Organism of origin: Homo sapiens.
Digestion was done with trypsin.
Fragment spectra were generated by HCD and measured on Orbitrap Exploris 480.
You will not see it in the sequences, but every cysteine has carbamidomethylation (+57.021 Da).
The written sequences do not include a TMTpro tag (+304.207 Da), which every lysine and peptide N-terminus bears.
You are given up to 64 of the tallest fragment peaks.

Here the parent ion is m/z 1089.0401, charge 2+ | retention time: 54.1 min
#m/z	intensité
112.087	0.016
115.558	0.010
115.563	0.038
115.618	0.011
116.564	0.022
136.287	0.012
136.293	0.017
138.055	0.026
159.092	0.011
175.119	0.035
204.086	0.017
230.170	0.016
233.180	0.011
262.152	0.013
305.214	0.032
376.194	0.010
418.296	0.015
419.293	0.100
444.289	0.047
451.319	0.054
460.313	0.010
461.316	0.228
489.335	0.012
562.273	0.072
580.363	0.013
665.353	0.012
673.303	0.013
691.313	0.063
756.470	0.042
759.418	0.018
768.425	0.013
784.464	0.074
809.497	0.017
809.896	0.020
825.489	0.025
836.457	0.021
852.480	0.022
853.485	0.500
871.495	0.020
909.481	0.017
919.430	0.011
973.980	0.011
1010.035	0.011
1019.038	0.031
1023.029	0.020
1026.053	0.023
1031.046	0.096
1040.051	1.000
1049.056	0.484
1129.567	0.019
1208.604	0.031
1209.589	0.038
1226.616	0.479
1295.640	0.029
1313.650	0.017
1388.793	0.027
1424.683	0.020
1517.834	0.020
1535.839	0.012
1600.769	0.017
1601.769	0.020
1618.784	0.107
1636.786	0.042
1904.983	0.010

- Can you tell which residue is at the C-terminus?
  Arginine, symbol R.

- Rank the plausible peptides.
  1) RPPES[+79.9663]PPIVEEWNSR (almost certain)

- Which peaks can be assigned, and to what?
  112.087 = R-NH3 immonium; 159.092 = W immonium; 175.119 = y1; 262.152 = y2; 305.214 = tag ion; 376.194 = y3; 461.316 = b1; 562.273 = y4; 665.353 = PPIVEE internal; 673.303 = y5-H2O; 691.313 = y5; 756.470 = a4; 759.418 = b11-H3PO4^2+; 784.464 = b4; 809.896 = y14-H3PO4^2+; 853.485 = b5-H3PO4; 909.481 = b13-H3PO4^2+; 919.430 = y7; 1040.051 = precursor-H3PO4^2+; 1129.567 = y9; 1208.604 = y10-H2O; 1209.589 = y10-NH3; 1226.616 = y10; 1295.640 = y11-H3PO4; 1388.793 = b10-H3PO4; 1424.683 = y12-H3PO4; 1517.834 = b11-H3PO4; 1618.784 = y14-H3PO4; 1904.983 = b14-H3PO4

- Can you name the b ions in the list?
  b1 and b4.

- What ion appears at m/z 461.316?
  Peak at m/z 461.316, assigned b1: the first residue (R), charge 1+.

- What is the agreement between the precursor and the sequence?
  The calculated m/z comes out at 1089.0392, for an error of +0.8 ppm.